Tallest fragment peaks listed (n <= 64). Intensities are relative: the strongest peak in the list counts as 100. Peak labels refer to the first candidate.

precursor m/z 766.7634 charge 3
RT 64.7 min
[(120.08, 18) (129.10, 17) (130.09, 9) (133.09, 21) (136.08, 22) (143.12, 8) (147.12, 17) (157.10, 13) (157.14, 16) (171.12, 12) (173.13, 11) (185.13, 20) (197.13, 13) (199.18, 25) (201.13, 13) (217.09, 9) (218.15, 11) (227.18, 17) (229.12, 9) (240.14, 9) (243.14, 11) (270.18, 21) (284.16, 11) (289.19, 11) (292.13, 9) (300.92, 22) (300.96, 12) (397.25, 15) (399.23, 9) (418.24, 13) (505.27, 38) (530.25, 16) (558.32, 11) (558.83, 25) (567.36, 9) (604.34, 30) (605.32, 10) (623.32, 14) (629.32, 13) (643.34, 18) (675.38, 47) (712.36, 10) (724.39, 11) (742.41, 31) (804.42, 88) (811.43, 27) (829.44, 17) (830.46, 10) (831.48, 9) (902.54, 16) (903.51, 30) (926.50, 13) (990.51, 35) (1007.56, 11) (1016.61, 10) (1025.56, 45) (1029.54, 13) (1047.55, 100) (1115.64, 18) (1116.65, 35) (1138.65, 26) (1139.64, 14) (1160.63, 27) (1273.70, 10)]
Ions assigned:
- 147.12: y1 +K
- 218.15: y2 +A
- 289.19: y3 +A
- 418.24: y4 +E
- 505.27: y5 +S
- 604.34: y6 +V
- 675.38: y7 +A
- 804.42: y8 +E
- 990.51: y10 +SV
- 1047.55: y11 +G
- 1160.63: y12 +I
- 1273.70: y13 +L
- 185.13: b2 +LA
- 530.25: b5 +SEE
- 643.34: b6 +L
- 742.41: b7 +V
- 829.44: b8 +S
- 926.50: b9 +P
- 1025.56: b10 +V
- 1138.65: b11 +L
- 129.10: y1-H2O
- 130.09: y1-NH3
- 201.13: y2-NH3
- 1029.54: y11-H2O
- 724.39: b7-H2O
- 811.43: b8-H2O
- 1007.56: b10-H2O
- 157.14: a2
- 143.12: int(IG-CO)
- 171.12: int(IG)
- 197.13: int(PV)
- 199.18: int(LI-CO)
- 217.09: int(SE)
- 227.18: int(LI)
- 229.12: int(VE)
- 243.14: int(EL)
- 284.16: int(VSP)
- 397.25: int(LVSP)
- 399.23: int(VEAV)
- 567.36: int(PVLIGS)
Match: LASEELVSPVLIGSVEAVSEAAK
P(correct): 99%
Also possible: none close
Formula: C101H172N24O36; Monoisotopic mass: 2297.2366 Da; Matched intensity: 70%; Cleavages seen: 18 of 22; Species: Carnobacterium divergens; Neutral mass: 2297.268 Da

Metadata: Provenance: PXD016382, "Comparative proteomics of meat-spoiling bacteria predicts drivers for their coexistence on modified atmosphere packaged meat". The sample: material: bacterial cells; medium: meat simulation medium; time: exponential growth phase. The digesting enzyme was trypsin. Run on Q Exactive HF-X, fragmented with HCD.